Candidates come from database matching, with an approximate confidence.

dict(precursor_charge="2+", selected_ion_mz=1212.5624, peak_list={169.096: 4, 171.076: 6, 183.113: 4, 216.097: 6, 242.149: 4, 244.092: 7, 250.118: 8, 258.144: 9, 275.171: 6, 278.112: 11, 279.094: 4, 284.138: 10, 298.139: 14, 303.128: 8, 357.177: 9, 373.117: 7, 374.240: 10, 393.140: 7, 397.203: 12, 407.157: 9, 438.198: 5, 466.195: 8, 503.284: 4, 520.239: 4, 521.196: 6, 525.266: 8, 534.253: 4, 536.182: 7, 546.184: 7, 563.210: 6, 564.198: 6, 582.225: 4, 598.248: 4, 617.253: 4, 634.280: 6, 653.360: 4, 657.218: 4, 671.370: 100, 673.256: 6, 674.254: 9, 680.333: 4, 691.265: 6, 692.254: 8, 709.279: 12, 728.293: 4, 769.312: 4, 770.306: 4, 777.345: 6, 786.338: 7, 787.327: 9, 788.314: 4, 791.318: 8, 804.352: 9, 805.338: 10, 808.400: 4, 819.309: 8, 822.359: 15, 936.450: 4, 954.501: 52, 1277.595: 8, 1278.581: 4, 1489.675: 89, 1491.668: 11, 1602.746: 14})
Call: STNYDQILPDC[Carbamidomethyl]YPWPAEVQK (prob. 99%)
Monoisotopic mass: 2423.1104 Da
Precursor mass error: -0.0 ppm
Share of listed intensity explained: 79%
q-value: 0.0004
Protein: NADP-dependent malic enzyme (Me1, P06801)
Residues: 546-565
Organism: Mus musculus
Cleavage: one end was not made by the enzyme
Stretches of unproven order: S1-N3, D5-Q6, P9-D10, C11-Y12, P13-W14, P15-A16, Q19-K20
Interpreted peaks:
671.370,y6
1489.675,y12
954.501,y8
822.359,b7
1602.746,y13
298.139,int(PAE)
709.279,b6
278.112,int(NY)
284.138,int(PW)
805.338,b7-NH3
374.240,y3
357.177,int(DQI)
407.157,int(YDQ)
804.352,b7-H2O
258.144,y2-NH3
819.309,int(PDC[Carbamidomethyl]YPW)
250.118,int(NY-CO)
466.195,b4
525.266,int(PAEVQ)
303.128,b3
692.254,b6-NH3
1277.595,y10
536.182,int(PDC[Carbamidomethyl]Y)
393.140,int(NYD)
373.117,int(PDC[Carbamidomethyl])
244.092,int(DQ)
691.265,b6-H2O
275.171,y2
563.210,b5-H2O
521.196,int(NYDQ)
564.198,b5-NH3
216.097,int(TN)
171.076,b2-H2O
438.198,a4
169.096,int(PA)
503.284,y4
653.360,y6-H2O
242.149,int(QI)
520.239,int(YDQI)

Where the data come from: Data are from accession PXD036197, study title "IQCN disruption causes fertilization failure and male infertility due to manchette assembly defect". Taxonomy: Mus musculus. Sample conditions: strain: C57BL/6J; material: testis; time: 8 weeks of age; extract: calmodulin immunoprecipitation eluate. Digestion enzyme: trypsin. Analysis was carried out on Q Exactive HF. Where isotope peaks gave a fragment's charge, it was converted to its singly charged m/z.